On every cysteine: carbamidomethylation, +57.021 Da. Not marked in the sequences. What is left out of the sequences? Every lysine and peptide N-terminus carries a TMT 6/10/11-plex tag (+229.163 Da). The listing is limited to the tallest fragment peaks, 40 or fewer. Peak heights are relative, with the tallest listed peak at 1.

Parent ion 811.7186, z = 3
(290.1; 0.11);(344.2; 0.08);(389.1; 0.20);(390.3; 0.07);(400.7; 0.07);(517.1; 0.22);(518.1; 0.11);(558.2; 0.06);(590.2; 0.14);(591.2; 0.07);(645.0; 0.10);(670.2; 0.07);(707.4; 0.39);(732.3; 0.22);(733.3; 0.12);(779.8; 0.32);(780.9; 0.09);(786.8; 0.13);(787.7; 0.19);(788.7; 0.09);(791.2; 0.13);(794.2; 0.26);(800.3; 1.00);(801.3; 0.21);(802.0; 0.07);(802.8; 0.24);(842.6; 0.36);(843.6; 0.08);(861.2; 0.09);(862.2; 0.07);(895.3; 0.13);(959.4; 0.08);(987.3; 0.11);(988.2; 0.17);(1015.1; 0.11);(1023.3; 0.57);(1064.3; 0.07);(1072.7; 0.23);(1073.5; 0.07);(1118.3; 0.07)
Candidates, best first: {"VTCPLPDDTENTESQGAVDR": 0.90}
Elemental formula: C96[13C]4H162N27[15N]O40S | Calculated mass: 2432.1328 Da | Precursor mass error: +0.5 ppm | Share of listed intensity explained: 60% | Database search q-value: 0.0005 | Measured neutral mass: 2432.134 Da | Order taken from the database: V1-C3, P6-T12, D19-R20
Fragment ions: y2 = 290.1; y3 = 389.1; y5 = 517.1; y7 = 732.3; y8 = 861.2; b3 = 590.2; b4++ = 344.2; b5 = 800.3; b5++ = 400.7; b12++ = 786.8; b14++ = 895.3; b15++ = 959.4; b16++ = 987.3; b17++ = 1023.3; b18++ = 1072.7; b13-H2O++ = 842.6; y3 M+1 = 390.3; b3 M+1 = 591.2; y7 M+1 = 733.3; b5 M+1 = 801.3

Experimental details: The study covers Homo sapiens and Mus musculus. enzyme=trypsin. The fragments were produced by CID. Expect fragment mass errors of up to 0.5 m/z.